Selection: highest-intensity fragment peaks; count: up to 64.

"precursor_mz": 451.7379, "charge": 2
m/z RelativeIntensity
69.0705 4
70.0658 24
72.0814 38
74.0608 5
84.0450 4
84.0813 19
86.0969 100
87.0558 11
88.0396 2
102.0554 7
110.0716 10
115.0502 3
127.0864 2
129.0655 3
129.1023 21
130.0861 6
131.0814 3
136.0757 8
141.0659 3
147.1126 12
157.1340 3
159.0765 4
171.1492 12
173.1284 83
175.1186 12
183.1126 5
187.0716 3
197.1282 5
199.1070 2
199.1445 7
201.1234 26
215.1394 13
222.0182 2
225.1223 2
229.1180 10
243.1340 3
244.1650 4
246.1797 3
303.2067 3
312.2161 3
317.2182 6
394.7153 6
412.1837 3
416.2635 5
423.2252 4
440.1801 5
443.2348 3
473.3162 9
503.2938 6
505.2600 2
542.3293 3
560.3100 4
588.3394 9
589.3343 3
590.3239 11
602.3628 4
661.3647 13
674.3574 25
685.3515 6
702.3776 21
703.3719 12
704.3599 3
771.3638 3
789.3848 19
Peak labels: 175.1186 (y1 +R), 560.3100 (y5), 674.3574 (y7 +GG), 789.3848 (y8 +D), 229.1180 (b2 +ID), 412.1837 (b5-H2O), 201.1234 (a2), 86.0969 (Imm-L/I), 87.0558 (Imm-N), 88.0396 (Imm-D)
Rank 1: IDGGSALNR
Estimated confidence: 0.98
Mass error: -0.5 ppm | Order taken from the database: S5-N8
Further peaks fit a co-eluting peptide: ELASSGAIR [z=2] - 243.1340 (b2), 416.2635 (y4), 503.2938 (y5), 590.3239 (y6), 661.3647 (y7)

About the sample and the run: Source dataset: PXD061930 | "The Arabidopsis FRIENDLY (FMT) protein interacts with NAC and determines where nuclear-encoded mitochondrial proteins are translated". The analysed material came from Arabidopsis thaliana. Conditions of this sample: material: seedlings; time: 8 days growth, 6 h biotin labelling; medium: liquid medium; extract: streptavidin-purified biotinylated proteins, on-bead trypsin digest. The digest was prepared with trypsin. The mass spectrometer was Q Exactive Plus.